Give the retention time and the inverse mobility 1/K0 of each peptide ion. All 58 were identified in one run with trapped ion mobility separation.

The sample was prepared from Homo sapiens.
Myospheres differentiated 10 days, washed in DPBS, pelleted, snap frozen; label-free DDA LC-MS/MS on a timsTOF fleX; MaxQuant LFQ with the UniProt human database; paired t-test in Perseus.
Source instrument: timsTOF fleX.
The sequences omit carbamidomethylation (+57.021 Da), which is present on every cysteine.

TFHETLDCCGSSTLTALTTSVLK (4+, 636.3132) RT 34.9 min; 1/K0 = 0.898
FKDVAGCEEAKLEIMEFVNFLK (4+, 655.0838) RT 41.9 min; 1/K0 = 0.898
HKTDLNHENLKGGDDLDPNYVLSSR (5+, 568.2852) RT 19.8 min; 1/K0 = 0.877
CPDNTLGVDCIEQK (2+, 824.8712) RT 21.3 min; 1/K0 = 1.018
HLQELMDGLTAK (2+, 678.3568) RT 27.7 min; 1/K0 = 0.943
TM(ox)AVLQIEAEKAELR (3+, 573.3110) RT 24.1 min; 1/K0 = 0.862
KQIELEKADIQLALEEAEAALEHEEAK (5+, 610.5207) RT 39.6 min; 1/K0 = 0.897
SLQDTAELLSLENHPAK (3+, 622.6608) RT 29.2 min; 1/K0 = 0.895
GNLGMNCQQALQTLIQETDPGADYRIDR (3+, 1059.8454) RT 37.9 min; 1/K0 = 1.051
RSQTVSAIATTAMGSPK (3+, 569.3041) RT 18.9 min; 1/K0 = 0.865
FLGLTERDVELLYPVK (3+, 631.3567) RT 36.7 min; 1/K0 = 0.878
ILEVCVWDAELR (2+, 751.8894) RT 35.8 min; 1/K0 = 0.996
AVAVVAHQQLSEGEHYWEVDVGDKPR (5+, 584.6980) RT 25.2 min; 1/K0 = 0.883
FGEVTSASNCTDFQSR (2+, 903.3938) RT 19.5 min; 1/K0 = 1.038
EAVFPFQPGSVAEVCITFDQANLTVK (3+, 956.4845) RT 41.9 min; 1/K0 = 1.131
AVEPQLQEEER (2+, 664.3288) RT 14.1 min; 1/K0 = 0.920
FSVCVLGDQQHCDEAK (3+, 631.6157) RT 22.1 min; 1/K0 = 0.863
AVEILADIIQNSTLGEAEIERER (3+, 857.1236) RT 40.7 min; 1/K0 = 1.026
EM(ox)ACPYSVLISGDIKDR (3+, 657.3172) RT 28.8 min; 1/K0 = 0.931
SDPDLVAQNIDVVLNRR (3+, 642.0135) RT 33.2 min; 1/K0 = 0.874
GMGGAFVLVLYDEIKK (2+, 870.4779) RT 40.5 min; 1/K0 = 1.170
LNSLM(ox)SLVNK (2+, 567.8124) RT 23.5 min; 1/K0 = 0.860
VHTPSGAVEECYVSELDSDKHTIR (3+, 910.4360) RT 22.2 min; 1/K0 = 1.014
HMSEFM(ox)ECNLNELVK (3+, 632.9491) RT 28.1 min; 1/K0 = 0.894
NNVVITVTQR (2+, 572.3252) RT 18.5 min; 1/K0 = 0.856
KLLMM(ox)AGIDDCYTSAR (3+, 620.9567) RT 22.7 min; 1/K0 = 0.868
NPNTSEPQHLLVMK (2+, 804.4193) RT 20.2 min; 1/K0 = 1.059
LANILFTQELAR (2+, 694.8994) RT 34.3 min; 1/K0 = 0.957
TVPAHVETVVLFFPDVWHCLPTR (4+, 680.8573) RT 40.5 min; 1/K0 = 0.962
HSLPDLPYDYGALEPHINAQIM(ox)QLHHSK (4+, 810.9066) RT 30.7 min; 1/K0 = 0.975
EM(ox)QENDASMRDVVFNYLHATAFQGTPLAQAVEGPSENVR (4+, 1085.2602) RT 41.2 min; 1/K0 = 0.965
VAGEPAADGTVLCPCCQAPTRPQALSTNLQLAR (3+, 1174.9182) RT 29.2 min; 1/K0 = 1.086
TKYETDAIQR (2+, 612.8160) RT 9.1 min; 1/K0 = 0.903
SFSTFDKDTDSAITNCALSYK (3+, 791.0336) RT 28.4 min; 1/K0 = 0.890
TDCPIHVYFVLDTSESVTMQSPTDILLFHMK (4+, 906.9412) RT 41.8 min; 1/K0 = 1.063
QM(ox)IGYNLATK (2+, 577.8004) RT 18.2 min; 1/K0 = 0.867
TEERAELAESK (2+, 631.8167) RT 7.0 min; 1/K0 = 0.877
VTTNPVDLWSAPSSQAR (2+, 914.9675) RT 30.2 min; 1/K0 = 1.086
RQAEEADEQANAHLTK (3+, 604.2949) RT 7.3 min; 1/K0 = 0.859
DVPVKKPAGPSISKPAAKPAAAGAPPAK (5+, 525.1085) RT 11.2 min; 1/K0 = 0.877
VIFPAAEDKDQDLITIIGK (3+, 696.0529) RT 34.7 min; 1/K0 = 0.928
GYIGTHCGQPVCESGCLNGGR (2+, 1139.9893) RT 15.7 min; 1/K0 = 1.181
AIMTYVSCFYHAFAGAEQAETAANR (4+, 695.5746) RT 41.0 min; 1/K0 = 0.928
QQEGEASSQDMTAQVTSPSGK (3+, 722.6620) RT 14.6 min; 1/K0 = 0.924
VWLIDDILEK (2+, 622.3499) RT 41.1 min; 1/K0 = 0.914
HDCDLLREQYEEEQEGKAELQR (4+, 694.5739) RT 20.4 min; 1/K0 = 0.925
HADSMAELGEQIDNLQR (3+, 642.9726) RT 28.4 min; 1/K0 = 0.935
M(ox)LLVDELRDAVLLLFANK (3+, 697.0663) RT 42.1 min; 1/K0 = 0.938
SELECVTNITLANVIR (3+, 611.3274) RT 37.5 min; 1/K0 = 0.865
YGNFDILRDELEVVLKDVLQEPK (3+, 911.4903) RT 42.1 min; 1/K0 = 1.101
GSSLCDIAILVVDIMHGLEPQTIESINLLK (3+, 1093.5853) RT 42.2 min; 1/K0 = 1.109
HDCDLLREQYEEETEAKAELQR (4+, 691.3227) RT 23.1 min; 1/K0 = 0.941
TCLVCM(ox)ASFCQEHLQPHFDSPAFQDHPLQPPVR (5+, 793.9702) RT 30.1 min; 1/K0 = 0.989
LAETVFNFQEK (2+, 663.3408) RT 29.1 min; 1/K0 = 0.926
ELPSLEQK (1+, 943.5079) RT 17.5 min; 1/K0 = 1.245
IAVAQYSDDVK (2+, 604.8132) RT 18.2 min; 1/K0 = 0.896
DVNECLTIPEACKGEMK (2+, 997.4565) RT 22.8 min; 1/K0 = 1.133
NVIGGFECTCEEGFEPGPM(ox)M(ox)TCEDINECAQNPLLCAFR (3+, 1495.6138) RT 41.3 min; 1/K0 = 1.202